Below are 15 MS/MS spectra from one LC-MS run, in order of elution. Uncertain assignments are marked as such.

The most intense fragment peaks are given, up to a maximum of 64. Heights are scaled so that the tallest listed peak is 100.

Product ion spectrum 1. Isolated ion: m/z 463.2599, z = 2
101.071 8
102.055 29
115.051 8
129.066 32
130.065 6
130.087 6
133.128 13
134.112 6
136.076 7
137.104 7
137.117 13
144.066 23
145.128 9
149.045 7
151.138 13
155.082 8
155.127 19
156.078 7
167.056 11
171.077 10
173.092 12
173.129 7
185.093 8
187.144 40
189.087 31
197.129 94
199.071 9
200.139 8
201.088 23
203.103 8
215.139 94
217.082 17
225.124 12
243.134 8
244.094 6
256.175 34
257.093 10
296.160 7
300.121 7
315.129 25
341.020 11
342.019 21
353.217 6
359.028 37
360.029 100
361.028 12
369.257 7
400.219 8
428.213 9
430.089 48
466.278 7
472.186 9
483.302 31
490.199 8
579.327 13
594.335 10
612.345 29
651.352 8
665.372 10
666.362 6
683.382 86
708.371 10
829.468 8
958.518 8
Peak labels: 155.127 [y1 +K(+8)]; 256.175 [y2 +T]; 369.257 [y3 +I]; 483.302 [y4 +N]; 612.345 [y5 +E]; 683.382 [y6 +A]; 243.134 [b2 +EI]; 137.117 [y1-H2O]; 466.278 [y4-NH3]; 594.335 [y5-H2O]; 665.372 [y6-H2O]; 666.362 [y6-NH3]; 225.124 [b2-H2O]; 296.160 [b3-H2O]; 102.055 [a1]; 215.139 [a2]; 315.129 [int. AEN]; 428.213 [int. IAEN]
Top candidate: EIAENITK(+8)
Reliability: confident, 99%
Runners-up: none found
Molecular formula: C33[13C]6H68N8[15N]2O15 | Backbone bonds with an ion: 6 of 7 | Protein's organism: Homo sapiens

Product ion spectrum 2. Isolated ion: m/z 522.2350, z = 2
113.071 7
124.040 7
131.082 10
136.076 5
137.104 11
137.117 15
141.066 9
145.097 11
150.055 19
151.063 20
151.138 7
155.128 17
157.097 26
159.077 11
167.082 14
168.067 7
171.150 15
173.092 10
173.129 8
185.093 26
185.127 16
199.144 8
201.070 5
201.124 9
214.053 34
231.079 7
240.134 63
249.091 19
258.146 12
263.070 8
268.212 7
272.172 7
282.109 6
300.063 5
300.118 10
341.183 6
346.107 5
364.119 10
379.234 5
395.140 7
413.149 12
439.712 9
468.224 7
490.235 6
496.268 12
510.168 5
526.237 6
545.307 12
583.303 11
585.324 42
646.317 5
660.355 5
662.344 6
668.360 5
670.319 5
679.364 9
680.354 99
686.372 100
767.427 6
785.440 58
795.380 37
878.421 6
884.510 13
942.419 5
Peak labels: 155.128 [y1 +K[+8.0142]]; 268.212 [y2 +L]; 496.268 [y3 +C[+125.0477]]; 583.303 [y4 +S]; 680.354 [y5 +P]; 795.380 [y6 +D]; 942.419 [y7 +M[+15.9949]]; 249.091 [b2 +TM[+15.9949]]; 364.119 [b3 +D]; 137.117 [y1-H2O]; 662.344 [y5-H2O]; 878.421 [y7-CH4SO]; 185.093 [b2-CH4SO]; 231.079 [b2-H2O]; 300.118 [b3-CH4SO]; 346.107 [b3-H2O]; 490.235 [p-CH4SO^2+]; 395.140 [int. PSC[+125.0477]-H2O]; 413.149 [int. PSC[+125.0477]]; 526.237 [int. PSC[+125.0477]L]
Top candidate: TM[+15.9949]DPSC[+125.0477]LK[+8.0142]
Reliability: probable, 90%
Runners-up: none found
Protein's organism: Homo sapiens

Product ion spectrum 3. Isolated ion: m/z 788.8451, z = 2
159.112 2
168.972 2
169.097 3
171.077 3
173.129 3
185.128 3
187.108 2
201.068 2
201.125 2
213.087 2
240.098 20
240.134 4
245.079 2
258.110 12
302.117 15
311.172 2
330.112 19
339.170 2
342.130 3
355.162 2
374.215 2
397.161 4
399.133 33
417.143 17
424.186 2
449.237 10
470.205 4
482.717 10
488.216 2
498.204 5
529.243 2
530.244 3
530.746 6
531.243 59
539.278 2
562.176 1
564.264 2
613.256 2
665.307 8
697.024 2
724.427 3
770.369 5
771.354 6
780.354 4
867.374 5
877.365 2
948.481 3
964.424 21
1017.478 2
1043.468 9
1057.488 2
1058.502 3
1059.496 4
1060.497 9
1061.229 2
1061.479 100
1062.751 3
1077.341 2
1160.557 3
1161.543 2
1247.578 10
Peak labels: 185.128 [y1 +R[+10.0083]]; 449.237 [y3 +TY]; 564.264 [y4 +D]; 665.307 [y5 +T]; 867.374 [y7 +SD]; 964.424 [y8 +P]; 482.717 [y8^2+]; 1061.479 [y9 +P]; 531.243 [y9^2+]; 1160.557 [y10 +V]; 1247.578 [y11 +S]; 330.112 [b2 +TC[+125.0477]]; 417.143 [b3 +S]; 613.256 [b5 +VP]; 1043.468 [y9-H2O]; 399.133 [b3-H2O]; 498.204 [b4-H2O]; 302.117 [a2]; 159.112 [int. SV-CO]; 169.097 [int. SV-H2O]; 187.108 [int. SV]
Top candidate: TC[+125.0477]SVPPSDTDTYR[+10.0083]
Reliability: probable, 90%
Runners-up: none found
Protein's organism: Homo sapiens

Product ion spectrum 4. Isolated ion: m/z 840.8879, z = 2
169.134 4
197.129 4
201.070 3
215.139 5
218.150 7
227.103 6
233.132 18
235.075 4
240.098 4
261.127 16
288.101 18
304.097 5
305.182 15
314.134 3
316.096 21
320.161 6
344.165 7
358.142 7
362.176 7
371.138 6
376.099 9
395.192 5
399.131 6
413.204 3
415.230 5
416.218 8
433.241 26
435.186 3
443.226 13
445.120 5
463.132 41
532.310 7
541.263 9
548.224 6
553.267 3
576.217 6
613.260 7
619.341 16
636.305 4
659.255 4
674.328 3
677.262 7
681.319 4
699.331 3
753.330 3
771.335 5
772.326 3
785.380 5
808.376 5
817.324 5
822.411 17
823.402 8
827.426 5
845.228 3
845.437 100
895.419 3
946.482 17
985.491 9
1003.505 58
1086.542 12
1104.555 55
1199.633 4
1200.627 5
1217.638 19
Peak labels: 218.150 [y2 +AK]; 305.182 [y3 +S]; 433.241 [y4 +Q]; 532.310 [y5 +V]; 619.341 [y6 +S]; 845.437 [y8 +PE]; 946.482 [y9 +T]; 1003.505 [y10 +G]; 1104.555 [y11 +T]; 1217.638 [y12 +L]; 316.096 [b2 +SC[+125.0477]]; 463.132 [b3 +M[+15.9949]]; 576.217 [b4 +L]; 677.262 [b5 +T]; 415.230 [y4-H2O]; 416.218 [y4-NH3]; 827.426 [y8-H2O]; 985.491 [y10-H2O]; 1086.542 [y11-H2O]; 1199.633 [y12-H2O]; 674.328 [y13-NH3^2+]; 399.131 [b3-CH4SO]; 445.120 [b3-H2O]; 659.255 [b5-H2O]; 771.335 [b7-CH4SO]; 817.324 [b7-H2O]; 288.101 [a2]; 548.224 [a4]; 197.129 [int. LT-H2O]; 215.139 [int. LT]; 227.103 [int. PE]; 233.132 [int. M[+15.9949]L-CO]; 261.127 [int. M[+15.9949]L]; 314.134 [int. PES]; 344.165 [int. M[+15.9949]LT-H2O]; 362.176 [int. M[+15.9949]LT]; 376.099 [int. C[+125.0477]M[+15.9949]]; 413.204 [int. PESV]; 541.263 [int. PESVQ]; 1200.627 [y12-H2O isotope]
Top candidate: SC[+125.0477]M[+15.9949]LTGTPESVQSAK isolated at M+1
Reliability: probable, 90%
Runners-up: none found
Protein's organism: Homo sapiens

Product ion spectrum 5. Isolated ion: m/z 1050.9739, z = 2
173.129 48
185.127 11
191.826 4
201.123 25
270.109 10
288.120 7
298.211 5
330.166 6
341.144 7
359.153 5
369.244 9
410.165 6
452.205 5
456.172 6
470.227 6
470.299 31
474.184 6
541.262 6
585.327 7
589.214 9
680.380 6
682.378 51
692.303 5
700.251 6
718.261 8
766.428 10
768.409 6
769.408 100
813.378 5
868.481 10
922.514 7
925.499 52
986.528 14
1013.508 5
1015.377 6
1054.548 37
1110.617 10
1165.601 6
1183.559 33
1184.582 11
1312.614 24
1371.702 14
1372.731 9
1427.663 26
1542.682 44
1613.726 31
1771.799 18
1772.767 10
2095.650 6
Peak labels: 185.127 [y1 +R(+10)]; 298.211 [y2 +I]; 369.244 [y3 +A]; 470.299 [y4 +T]; 585.327 [y5 +D]; 682.378 [y6 +P]; 769.408 [y7 +S]; 868.481 [y8 +V]; 925.499 [y9 +G]; 1054.548 [y10 +E]; 1183.559 [y11 +E]; 1312.614 [y12 +E]; 1427.663 [y13 +D]; 1542.682 [y14 +D]; 1613.726 [y15 +A]; 1771.799 [y17 +GT]; 201.123 [b2 +SI]; 330.166 [b3 +E]; 470.227 [b5-H2O]; 541.262 [b6-H2O]; 173.129 [a2]; 270.109 [int. EGT-H2O]; 288.120 [int. EGT]
Top candidate: SIEGTADDEEEGVSPDTAIR(+10)
Reliability: confident, 99%
Runners-up: none found
Molecular formula: C78[13C]6H135N19[15N]4O39 | Backbone bonds with an ion: 17 of 19 | Protein's organism: Homo sapiens

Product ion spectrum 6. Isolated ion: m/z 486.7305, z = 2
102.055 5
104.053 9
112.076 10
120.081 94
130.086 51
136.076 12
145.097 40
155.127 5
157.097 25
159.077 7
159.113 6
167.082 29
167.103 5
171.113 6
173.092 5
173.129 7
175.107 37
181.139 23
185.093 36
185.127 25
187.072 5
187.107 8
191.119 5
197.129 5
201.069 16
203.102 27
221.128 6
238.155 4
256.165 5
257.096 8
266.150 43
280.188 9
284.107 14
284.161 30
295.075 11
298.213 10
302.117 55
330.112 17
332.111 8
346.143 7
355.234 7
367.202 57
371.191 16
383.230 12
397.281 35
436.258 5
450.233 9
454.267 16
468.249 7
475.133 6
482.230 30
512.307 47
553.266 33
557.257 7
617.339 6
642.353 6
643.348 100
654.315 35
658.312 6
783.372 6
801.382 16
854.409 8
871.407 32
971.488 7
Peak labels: 185.127 [y1 +R[+10.0083]]; 298.213 [y2 +L]; 397.281 [y3 +V]; 512.307 [y4 +D]; 643.348 [y5 +M]; 871.407 [y6 +C[+125.0477]]; 330.112 [b2 +TC[+125.0477]]; 302.117 [a2]; 346.143 [int. MDV]; 475.133 [int. C[+125.0477]MD]; 104.053 [imm(M)]
Top candidate: TC[+125.0477]MDVLR[+10.0083]
Reliability: probable, 90%
Runners-up: none found
Protein's organism: Homo sapiens

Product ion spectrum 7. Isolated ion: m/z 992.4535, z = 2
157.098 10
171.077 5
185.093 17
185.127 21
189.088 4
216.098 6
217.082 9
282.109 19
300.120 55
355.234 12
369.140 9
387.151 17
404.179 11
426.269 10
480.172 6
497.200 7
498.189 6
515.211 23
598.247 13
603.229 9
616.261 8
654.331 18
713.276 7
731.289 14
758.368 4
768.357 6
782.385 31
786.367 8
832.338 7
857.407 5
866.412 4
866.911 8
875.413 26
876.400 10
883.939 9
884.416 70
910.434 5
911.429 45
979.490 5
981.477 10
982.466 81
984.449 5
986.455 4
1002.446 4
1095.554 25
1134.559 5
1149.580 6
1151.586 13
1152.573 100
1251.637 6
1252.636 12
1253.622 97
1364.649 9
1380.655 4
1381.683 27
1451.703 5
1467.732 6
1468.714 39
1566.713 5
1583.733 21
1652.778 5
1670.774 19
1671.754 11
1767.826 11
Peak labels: 185.127 [y1 +R[+10.0083]]; 355.234 [y3 +GI]; 426.269 [y4 +A]; 654.331 [y5 +C[+125.0477]]; 782.385 [y6 +Q]; 911.429 [y7 +E]; 982.466 [y8 +A]; 1095.554 [y9 +L]; 1152.573 [y10 +G]; 1253.622 [y11 +T]; 1381.683 [y12 +Q]; 1468.714 [y13 +S]; 1583.733 [y14 +D]; 1670.774 [y15 +S]; 1767.826 [y16 +P]; 884.416 [y16^2+]; 217.082 [b2 +TD]; 603.229 [b6]; 731.289 [b7 +Q]; 832.338 [b8 +T]; 1002.446 [b10 +GL]; 1134.559 [y10-H2O]; 1364.649 [y12-NH3]; 1451.703 [y13-NH3]; 1566.713 [y14-NH3]; 1652.778 [y15-H2O]; 875.413 [y16-H2O^2+]; 498.189 [b5-H2O]; 713.276 [b7-H2O]; 189.088 [a2]; 157.098 [int. PS-CO]; 185.093 [int. PS]; 216.098 [int. SQ]; 282.109 [int. DPS-H2O]; 300.120 [int. DPS]; 387.151 [int. PSDS]; 515.211 [int. PSDSQ]; 616.261 [int. PSDSQT]
Top candidate: TDPSDSQTGLAEQC[+125.0477]AGIR[+10.0083]
Reliability: probable, 90%
Runners-up: none found
Protein's organism: Homo sapiens

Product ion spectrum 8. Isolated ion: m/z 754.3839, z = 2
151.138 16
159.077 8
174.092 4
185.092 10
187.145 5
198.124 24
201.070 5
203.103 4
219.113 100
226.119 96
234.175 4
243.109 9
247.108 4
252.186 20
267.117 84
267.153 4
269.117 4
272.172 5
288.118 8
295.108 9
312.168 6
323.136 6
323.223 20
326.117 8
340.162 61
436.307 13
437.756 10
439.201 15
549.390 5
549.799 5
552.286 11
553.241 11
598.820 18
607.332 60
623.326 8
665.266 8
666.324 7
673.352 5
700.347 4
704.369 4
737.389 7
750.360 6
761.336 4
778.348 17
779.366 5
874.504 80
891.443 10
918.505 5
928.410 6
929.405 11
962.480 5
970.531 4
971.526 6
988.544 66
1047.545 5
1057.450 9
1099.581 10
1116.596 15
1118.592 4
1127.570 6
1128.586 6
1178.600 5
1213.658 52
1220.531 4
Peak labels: 151.138 [y1 +K[+4.0251]]; 252.186 [y2 +T]; 323.223 [y3 +A]; 436.307 [y4 +I]; 549.390 [y5 +I]; 874.504 [y7 +PC[+125.0477]]; 437.756 [y7^2+]; 988.544 [y8 +N]; 1116.596 [y9 +Q]; 1213.658 [y10 +P]; 607.332 [y10^2+]; 295.108 [b2 +YM]; 234.175 [y2-H2O]; 970.531 [y8-H2O]; 971.526 [y8-NH3]; 1099.581 [y9-NH3]; 549.799 [y9-H2O^2+]; 598.820 [y10-NH3^2+]; 267.117 [a2]; 198.124 [int. PQ-CO]; 226.119 [int. PQ]; 243.109 [int. QN]; 326.117 [int. PC[+125.0477]]; 340.162 [int. PQN]; 439.201 [int. PC[+125.0477]I]; 552.286 [int. PC[+125.0477]II]; 553.241 [int. NPC[+125.0477]I]; 623.326 [int. PC[+125.0477]IIA]
Top candidate: YMPQNPC[+125.0477]IIATK[+4.0251]
Reliability: probable, 90%
Runners-up: none found
Protein's organism: Homo sapiens

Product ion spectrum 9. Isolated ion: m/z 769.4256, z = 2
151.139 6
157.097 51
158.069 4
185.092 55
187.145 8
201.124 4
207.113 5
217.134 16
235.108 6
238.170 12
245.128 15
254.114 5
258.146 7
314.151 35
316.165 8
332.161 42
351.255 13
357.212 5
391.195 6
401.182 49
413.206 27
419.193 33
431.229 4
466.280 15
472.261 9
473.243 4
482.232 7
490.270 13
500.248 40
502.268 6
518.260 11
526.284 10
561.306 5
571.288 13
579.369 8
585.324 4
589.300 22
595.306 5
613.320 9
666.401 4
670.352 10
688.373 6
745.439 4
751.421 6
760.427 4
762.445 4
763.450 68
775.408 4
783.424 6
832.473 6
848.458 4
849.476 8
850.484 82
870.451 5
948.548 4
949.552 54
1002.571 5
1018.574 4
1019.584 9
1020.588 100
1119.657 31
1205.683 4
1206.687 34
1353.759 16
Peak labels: 151.139 [y1 +K(+4)]; 238.170 [y2 +S]; 351.255 [y3 +L]; 466.280 [y4 +D]; 579.369 [y5 +L]; 666.401 [y6 +S]; 763.450 [y7 +P]; 850.484 [y8 +S]; 949.552 [y9 +V]; 1020.588 [y10 +A]; 1119.657 [y11 +V]; 1206.687 [y12 +S]; 1353.759 [y13 +F]; 185.092 [b2 +SP]; 332.161 [b3 +F]; 419.193 [b4 +S]; 518.260 [b5 +V]; 589.300 [b6 +A]; 688.373 [b7 +V]; 745.439 [y7-H2O]; 832.473 [y8-H2O]; 1002.571 [y10-H2O]; 314.151 [b3-H2O]; 401.182 [b4-H2O]; 500.248 [b5-H2O]; 571.288 [b6-H2O]; 670.352 [b7-H2O]; 157.097 [a2]; 391.195 [a4]; 490.270 [a5]; 561.306 [a6]; 760.427 [p-H2O^2+]; 201.124 [int. SL]; 207.113 [int. FS-CO]; 217.134 [int. PF-CO]; 235.108 [int. FS]; 245.128 [int. PF]; 258.146 [int. SVA]; 357.212 [int. SVAV]; 413.206 [int. PSLD]; 431.229 [int. PFSV]; 502.268 [int. PFSVA]; 526.284 [int. PSLDL]; 613.320 [int. PSLDLS]
Top candidate: SPFSVAVSPSLDLSK(+4)
Reliability: confident, 99%
Runners-up: none found
Molecular formula: C69H108[2H]4N16O23 | Backbone bonds with an ion: 13 of 14 | Protein's organism: Homo sapiens

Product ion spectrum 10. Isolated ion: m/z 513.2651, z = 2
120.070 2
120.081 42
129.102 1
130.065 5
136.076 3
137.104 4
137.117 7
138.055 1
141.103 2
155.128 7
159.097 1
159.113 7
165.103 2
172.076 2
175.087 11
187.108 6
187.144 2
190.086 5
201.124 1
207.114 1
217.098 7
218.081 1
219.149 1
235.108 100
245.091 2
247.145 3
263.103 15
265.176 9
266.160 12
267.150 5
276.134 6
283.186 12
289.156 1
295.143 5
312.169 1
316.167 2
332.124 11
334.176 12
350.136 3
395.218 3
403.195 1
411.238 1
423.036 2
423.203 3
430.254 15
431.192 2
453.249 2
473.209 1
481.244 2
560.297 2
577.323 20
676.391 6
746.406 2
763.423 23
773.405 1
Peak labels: 155.128 [y1 +K(+8)]; 283.186 [y2 +Q]; 430.254 [y3 +F]; 577.323 [y4 +F]; 676.391 [y5 +V]; 763.423 [y6 +S]; 263.103 [b2 +DF]; 350.136 [b3 +S]; 137.117 [y1-H2O]; 265.176 [y2-H2O]; 266.160 [y2-NH3]; 560.297 [y4-NH3]; 245.091 [b2-H2O]; 332.124 [b3-H2O]; 431.192 [b4-H2O]; 235.108 [a2]; 159.113 [int. SV-CO]; 187.108 [int. SV]; 219.149 [int. VF-CO]; 247.145 [int. VF]; 267.150 [int. FF-CO]; 276.134 [int. FQ]; 295.143 [int. FF]; 316.167 [int. FSV-H2O]; 334.176 [int. FSV]; 423.203 [int. FFQ]; 481.244 [int. FSVF]; 120.081 [imm(F)]
Top candidate: DFSVFFQK(+8)
Reliability: confident, 99%
Runners-up: none found
Molecular formula: C44[13C]6H68N8[15N]2O13 | Backbone bonds with an ion: 6 of 7 | Protein's organism: Homo sapiens

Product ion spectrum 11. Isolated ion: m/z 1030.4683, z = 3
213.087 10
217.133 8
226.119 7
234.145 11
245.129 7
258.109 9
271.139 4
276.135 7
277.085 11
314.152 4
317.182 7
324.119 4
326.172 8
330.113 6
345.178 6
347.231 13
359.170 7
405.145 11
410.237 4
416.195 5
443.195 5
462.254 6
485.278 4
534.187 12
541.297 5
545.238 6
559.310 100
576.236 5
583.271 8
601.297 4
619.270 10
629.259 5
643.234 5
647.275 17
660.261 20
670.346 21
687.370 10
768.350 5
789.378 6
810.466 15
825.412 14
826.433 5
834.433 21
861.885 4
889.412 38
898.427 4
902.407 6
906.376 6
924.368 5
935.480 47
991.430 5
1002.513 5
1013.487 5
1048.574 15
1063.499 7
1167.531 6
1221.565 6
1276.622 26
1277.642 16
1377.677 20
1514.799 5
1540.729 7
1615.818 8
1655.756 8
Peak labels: 234.145 [y2 +SK]; 347.231 [y3 +L]; 462.254 [y4 +D]; 559.310 [y5 +P]; 687.370 [y6 +Q]; 834.433 [y7 +F]; 935.480 [y8 +T]; 1048.574 [y9 +I]; 1276.622 [y10 +C[+125.0477]]; 1377.677 [y11 +T]; 1540.729 [y12 +Y]; 1655.756 [y13 +D]; 1221.565 [y19^2+]; 258.109 [b3 +AGE]; 405.145 [b4 +M[+15.9949]]; 534.187 [b5 +E]; 647.275 [b6 +L]; 889.412 [b7 +K[+114.0429]]; 541.297 [y5-H2O]; 670.346 [y6-NH3]; 583.271 [b6-CH4SO]; 629.259 [b6-H2O]; 825.412 [b7-CH4SO]; 213.087 [int. PD]; 217.133 [int. PF-CO]; 226.119 [int. QP]; 245.129 [int. PF]; 276.135 [int. FQ]; 277.085 [int. EM[+15.9949]]; 326.172 [int. PDL]; 330.113 [int. TC[+125.0477]]; 359.170 [int. PFN]; 416.195 [int. PFNG]; 443.195 [int. TC[+125.0477]I]; 545.238 [int. PFNGE]; 660.261 [int. PFNGED]
Top candidate: AGEM[+15.9949]ELK[+114.0429]PFNGEDYTC[+125.0477]ITFQPDLSK isolated at M+1
Reliability: possible, 60%
Runners-up: AGEM[+15.9949]ELK[+114.0429]PFN[+0.9840]GEDYTC[+125.0477]ITFQPDLSK (unlikely, 30%)
The extra dalton could be deamidation or an isotope peak.
Protein's organism: Homo sapiens

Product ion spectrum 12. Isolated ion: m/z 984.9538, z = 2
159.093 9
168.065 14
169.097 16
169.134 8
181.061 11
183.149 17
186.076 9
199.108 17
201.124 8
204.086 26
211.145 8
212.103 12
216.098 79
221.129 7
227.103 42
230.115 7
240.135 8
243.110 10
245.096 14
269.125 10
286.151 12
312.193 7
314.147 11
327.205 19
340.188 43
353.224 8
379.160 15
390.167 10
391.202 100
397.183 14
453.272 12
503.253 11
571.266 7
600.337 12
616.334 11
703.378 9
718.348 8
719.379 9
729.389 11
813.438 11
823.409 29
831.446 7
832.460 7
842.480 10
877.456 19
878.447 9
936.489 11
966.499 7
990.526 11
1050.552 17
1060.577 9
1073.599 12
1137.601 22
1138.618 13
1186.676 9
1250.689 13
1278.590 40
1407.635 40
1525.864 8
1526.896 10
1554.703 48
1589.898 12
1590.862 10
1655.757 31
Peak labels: 353.224 [y3 +TAR[+6.0201]]; 823.409 [y6 +C[+125.0477]LE]; 936.489 [y7 +I]; 1278.590 [y9 +C[+125.0477]N]; 1407.635 [y10 +E]; 1554.703 [y11 +F]; 1655.757 [y12 +T]; 243.110 [b4]; 314.147 [b5 +A]; 397.183 [b6-H2O]; 286.151 [a5]; 212.103 [int. GAT-H2O]; 230.115 [int. GAT]
Top candidate: GGAGATFEC[+125.0477]NIC[+125.0477]LETAR[+6.0201]
Reliability: probable, 90%
Runners-up: none found
Protein's organism: Homo sapiens

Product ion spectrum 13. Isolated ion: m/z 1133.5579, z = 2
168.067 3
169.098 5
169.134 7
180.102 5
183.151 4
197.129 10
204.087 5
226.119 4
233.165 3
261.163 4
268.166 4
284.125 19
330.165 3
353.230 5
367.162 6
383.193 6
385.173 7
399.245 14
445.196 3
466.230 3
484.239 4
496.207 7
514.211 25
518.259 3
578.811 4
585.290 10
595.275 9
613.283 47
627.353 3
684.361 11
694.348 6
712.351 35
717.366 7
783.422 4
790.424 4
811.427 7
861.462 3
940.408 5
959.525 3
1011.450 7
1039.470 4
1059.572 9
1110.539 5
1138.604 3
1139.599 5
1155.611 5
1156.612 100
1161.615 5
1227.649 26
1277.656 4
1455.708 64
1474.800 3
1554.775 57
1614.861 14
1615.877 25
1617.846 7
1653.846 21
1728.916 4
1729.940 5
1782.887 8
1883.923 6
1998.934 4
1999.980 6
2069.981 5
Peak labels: 399.245 [y3 +FAR[+6.0201]]; 627.353 [y5 +ID]; 790.424 [y6 +Y]; 861.462 [y7 +A]; 1156.612 [y10 +PPT]; 578.811 [y10^2+]; 1227.649 [y11 +A]; 1455.708 [y12 +C[+125.0477]]; 1554.775 [y13 +V]; 1653.846 [y14 +V]; 1782.887 [y15 +E]; 1883.923 [y16 +T]; 2069.981 [y18 +AD]; 197.129 [b2 +VP]; 268.166 [b3 +A]; 383.193 [b4 +D]; 484.239 [b5 +T]; 613.283 [b6 +E]; 712.351 [b7 +V]; 811.427 [b8 +V]; 1039.470 [b9 +C[+125.0477]]; 1138.604 [y10-H2O]; 1139.599 [y10-NH3]; 466.230 [b5-H2O]; 595.275 [b6-H2O]; 694.348 [b7-H2O]; 169.134 [a2]; 585.290 [a6]; 684.361 [a7]; 783.422 [a8]; 169.098 [int. PA]; 284.125 [int. PAD]; 330.165 [int. TEV]; 385.173 [int. PADT]; 445.196 [int. DTEV]
Top candidate: VPADTEVVC[+125.0477]APPTAYIDFAR[+6.0201]
Reliability: probable, 90%
Runners-up: none found
Protein's organism: Homo sapiens

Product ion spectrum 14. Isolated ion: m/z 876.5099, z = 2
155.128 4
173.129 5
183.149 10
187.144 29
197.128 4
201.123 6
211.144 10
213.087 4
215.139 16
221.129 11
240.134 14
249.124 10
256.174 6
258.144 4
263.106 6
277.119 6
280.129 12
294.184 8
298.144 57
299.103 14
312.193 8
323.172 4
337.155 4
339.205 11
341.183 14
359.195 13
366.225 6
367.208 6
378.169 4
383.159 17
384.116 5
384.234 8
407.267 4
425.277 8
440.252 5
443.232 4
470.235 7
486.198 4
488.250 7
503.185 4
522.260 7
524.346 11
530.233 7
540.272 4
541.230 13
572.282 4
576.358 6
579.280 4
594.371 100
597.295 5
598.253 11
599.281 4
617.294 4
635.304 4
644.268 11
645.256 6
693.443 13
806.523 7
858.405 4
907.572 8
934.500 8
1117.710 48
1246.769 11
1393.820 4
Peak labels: 155.128 [y1 +K(+8)]; 256.174 [y2 +T]; 384.234 [y3 +Q]; 594.371 [y5 +PI]; 693.443 [y6 +V]; 806.523 [y7 +L]; 907.572 [y8 +T]; 1117.710 [y10 +PL]; 1393.820 [y12 +FE]; 258.144 [b3 +GSL]; 359.195 [b4 +T]; 635.304 [b6 +FE]; 366.225 [y3-H2O]; 367.208 [y3-NH3]; 576.358 [y5-H2O]; 240.134 [b3-H2O]; 341.183 [b4-H2O]; 488.250 [b5-H2O]; 617.294 [b6-H2O]; 173.129 [int. SL-CO]; 183.149 [int. PL-CO]; 187.144 [int. LT-CO]; 197.128 [int. VP]; 201.123 [int. SL]; 211.144 [int. PL]; 215.139 [int. LT]; 221.129 [int. TF-CO]; 249.124 [int. TF]; 277.119 [int. FE]; 294.184 [int. PLT-H2O]; 312.193 [int. PLT]; 339.205 [int. PIQ]; 378.169 [int. TFE]; 425.277 [int. PLTL]; 440.252 [int. PIQT]; 524.346 [int. PLTLV]
Top candidate: GSLTFEPLTLVPIQTK(+8)
Reliability: confident, 99%
Runners-up: none found
Molecular formula: C75[13C]6H134N16[15N]2O24 | Backbone bonds with an ion: 10 of 15 | Protein's organism: Homo sapiens

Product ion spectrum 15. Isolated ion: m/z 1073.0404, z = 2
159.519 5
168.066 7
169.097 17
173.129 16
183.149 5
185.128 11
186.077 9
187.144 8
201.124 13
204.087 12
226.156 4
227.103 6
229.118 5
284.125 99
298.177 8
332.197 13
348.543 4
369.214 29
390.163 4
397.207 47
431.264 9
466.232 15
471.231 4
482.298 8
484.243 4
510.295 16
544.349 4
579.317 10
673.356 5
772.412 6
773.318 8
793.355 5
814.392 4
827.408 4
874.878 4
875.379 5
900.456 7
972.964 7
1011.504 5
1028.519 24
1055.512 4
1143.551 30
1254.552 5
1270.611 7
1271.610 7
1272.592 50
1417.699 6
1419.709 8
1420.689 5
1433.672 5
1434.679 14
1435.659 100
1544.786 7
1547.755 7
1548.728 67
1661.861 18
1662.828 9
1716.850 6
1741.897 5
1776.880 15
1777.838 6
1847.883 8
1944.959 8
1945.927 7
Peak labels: 185.128 [y1 +R[+10.0083]]; 332.197 [y2 +F]; 431.264 [y3 +V]; 544.349 [y4 +L]; 772.412 [y5 +C[+125.0477]]; 900.456 [y6 +Q]; 1028.519 [y7 +Q]; 1143.551 [y8 +D]; 1272.592 [y9 +E]; 1435.659 [y10 +Y]; 1548.728 [y11 +L]; 1776.880 [y13 +DI]; 1847.883 [y14 +A]; 1944.959 [y15 +P]; 972.964 [y15^2+]; 201.124 [b2 +SL]; 298.177 [b3 +P]; 369.214 [b4 +A]; 484.243 [b5 +D]; 1011.504 [y7-NH3]; 466.232 [b5-H2O]; 579.317 [b6-H2O]; 173.129 [a2]; 169.097 [int. PA]; 229.118 [int. DI]; 284.125 [int. PAD]; 397.207 [int. LPAD]; 510.295 [int. PADIL]; 673.356 [int. PADILY]
Top candidate: SLPADILYEDQQC[+125.0477]LVFR[+10.0083]
Reliability: probable, 90%
Runners-up: none found
Protein's organism: Homo sapiens

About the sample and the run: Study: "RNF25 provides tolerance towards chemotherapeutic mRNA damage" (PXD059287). The origin of the sample is Homo sapiens. Conditions of this sample: strain: HAP1; material: cells; dose: 5 µM; time: 4 hours; extract: diGly (ubiquitin remnant) peptide enrichment. The proteins had been digested by trypsin. The spectra come from Q Exactive Plus, and fragmentation was by HCD.